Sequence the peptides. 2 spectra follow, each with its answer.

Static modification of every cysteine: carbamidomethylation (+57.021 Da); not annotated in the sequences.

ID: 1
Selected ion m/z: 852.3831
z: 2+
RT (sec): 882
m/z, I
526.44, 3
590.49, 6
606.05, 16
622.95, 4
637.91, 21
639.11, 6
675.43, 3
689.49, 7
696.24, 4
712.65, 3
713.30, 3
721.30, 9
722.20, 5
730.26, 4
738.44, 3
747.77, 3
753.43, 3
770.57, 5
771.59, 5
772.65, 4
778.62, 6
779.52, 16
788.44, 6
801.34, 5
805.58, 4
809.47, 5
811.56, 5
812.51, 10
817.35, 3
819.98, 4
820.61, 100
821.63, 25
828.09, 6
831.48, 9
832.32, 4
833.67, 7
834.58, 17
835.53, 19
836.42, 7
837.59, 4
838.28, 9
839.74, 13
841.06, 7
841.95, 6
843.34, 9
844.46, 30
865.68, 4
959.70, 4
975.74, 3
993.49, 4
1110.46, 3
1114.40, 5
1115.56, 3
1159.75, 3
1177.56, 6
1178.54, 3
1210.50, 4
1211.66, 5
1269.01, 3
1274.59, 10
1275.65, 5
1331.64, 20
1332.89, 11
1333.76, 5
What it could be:
  FPQGPPSQMGSPM[+15.9949]GNR	90%
  FPQGPPSQM[+15.9949]GSPMGNR	5%
The peaks do not settle the modification site.
Calculated mass: 1702.7556 Da; Intensity explained: 18%
What each peak is (first sequence): y5+ (590.49) | y12++ (637.91) | precursor-H2O++ (843.34) | y9+ (993.49) | b11+ (1114.40) | b11+ 13C (1115.56) | y11+ (1177.56) | y11+ 13C (1178.54) | b12+ (1211.66) | y12+ (1274.59) | y12+ 13C (1275.65) | y13+ (1331.64)

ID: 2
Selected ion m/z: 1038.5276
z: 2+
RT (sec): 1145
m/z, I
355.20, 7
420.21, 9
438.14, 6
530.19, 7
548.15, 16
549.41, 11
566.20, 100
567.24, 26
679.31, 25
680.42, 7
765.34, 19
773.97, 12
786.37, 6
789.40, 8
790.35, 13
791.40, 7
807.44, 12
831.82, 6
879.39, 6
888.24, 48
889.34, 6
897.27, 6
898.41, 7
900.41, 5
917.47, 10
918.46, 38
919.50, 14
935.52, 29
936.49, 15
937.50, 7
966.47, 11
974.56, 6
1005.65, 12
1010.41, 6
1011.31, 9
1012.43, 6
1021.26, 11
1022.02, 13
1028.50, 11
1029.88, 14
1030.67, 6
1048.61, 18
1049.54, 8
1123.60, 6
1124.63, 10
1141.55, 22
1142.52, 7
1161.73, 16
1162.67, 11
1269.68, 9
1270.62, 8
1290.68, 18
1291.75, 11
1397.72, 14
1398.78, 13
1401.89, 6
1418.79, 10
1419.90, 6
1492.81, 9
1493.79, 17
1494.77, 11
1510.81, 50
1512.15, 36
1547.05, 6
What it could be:
  WDLDQQELIQQIPNAHK	99%
Calculated mass: 2075.0436 Da; Intensity explained: 75%
What each peak is: y3+ (355.20) | b4+ (530.19) | y5+ (566.20) | y5+ 13C (567.24) | y6+ (679.31) | y6+ 13C (680.42) | y13++ (773.97) | b6+ (786.37) | y7-H2O+ (789.40) | y7-NH3+ (790.35) | y7-NH3+ 13C (791.40) | y7+ (807.44) | y15++ (888.24) | b7-H2O+ (897.27) | b7-NH3+ (898.41) | y8-H2O+ (917.47) | y8-NH3+ (918.46) | y8-NH3+ 13C (919.50) | y8+ (935.52) | y8+ 13C (936.49) | b8-H2O+ (1010.41) | b8+ (1028.50) | y9+ (1048.61) | y9+ 13C (1049.54) | b9-H2O+ (1123.60) | b9+ (1141.55) | b9+ 13C (1142.52) | y10+ (1161.73) | y10+ 13C (1162.67) | b10+ (1269.68) | b10+ 13C (1270.62) | y11+ (1290.68) | y11+ 13C (1291.75) | b11+ (1397.72) | b11+ 13C (1398.78) | y12-NH3+ (1401.89) | y12+ (1418.79) | y12+ 13C (1419.90) | b12-H2O+ (1492.81) | b12-NH3+ (1493.79) | b12-NH3+ 13C (1494.77) | b12+ (1510.81)

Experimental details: Sample source (organism): Mus musculus. The proteins were cleaved with trypsin. Note that the data were acquired on Orbitrap Exploris 480 with CID fragmentation. Fragment m/z values are accurate only to about 0.5.